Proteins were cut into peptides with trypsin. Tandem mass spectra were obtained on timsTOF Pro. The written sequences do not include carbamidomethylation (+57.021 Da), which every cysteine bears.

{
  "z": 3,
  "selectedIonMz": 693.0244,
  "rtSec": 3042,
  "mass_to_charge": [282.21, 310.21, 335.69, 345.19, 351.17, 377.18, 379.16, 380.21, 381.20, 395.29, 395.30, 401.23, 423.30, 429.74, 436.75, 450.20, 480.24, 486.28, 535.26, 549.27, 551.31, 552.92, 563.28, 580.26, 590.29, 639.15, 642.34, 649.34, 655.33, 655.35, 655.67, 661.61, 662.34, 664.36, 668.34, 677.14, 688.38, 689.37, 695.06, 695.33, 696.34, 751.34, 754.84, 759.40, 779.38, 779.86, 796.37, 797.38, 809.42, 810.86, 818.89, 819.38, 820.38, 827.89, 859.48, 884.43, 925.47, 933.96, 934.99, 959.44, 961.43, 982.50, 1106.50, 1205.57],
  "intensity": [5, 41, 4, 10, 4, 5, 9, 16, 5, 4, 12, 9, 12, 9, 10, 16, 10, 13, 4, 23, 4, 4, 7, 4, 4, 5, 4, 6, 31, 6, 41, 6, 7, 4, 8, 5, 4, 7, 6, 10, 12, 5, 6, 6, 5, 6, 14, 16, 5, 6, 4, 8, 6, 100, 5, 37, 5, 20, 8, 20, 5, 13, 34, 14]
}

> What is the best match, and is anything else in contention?
- LPVIPGSHAVFYTTNFGEK: firm, 99%

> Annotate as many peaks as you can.
- y4, 480.24
- y6, 695.33
- y7, 796.37
- y8, 959.44
- y9, 1106.50
- y10, 1205.57
- y14++, 779.38
- y15++, 827.89
- y16++, 884.43
- y17++, 933.96
- y18++, 982.50
- y18+++, 655.33
- b3, 310.21
- b4, 423.30
- b8++, 401.23
- b9++, 436.75
- b10++, 486.28
- y15-H2O++, 818.89
- y15-NH3++, 819.38
- y17-NH3++, 925.47
- a3, 282.21
- a4, 395.30
- int(PGSHAV), 549.27
- int(PVIPGS), 551.31
- y18+++ M+1, 655.67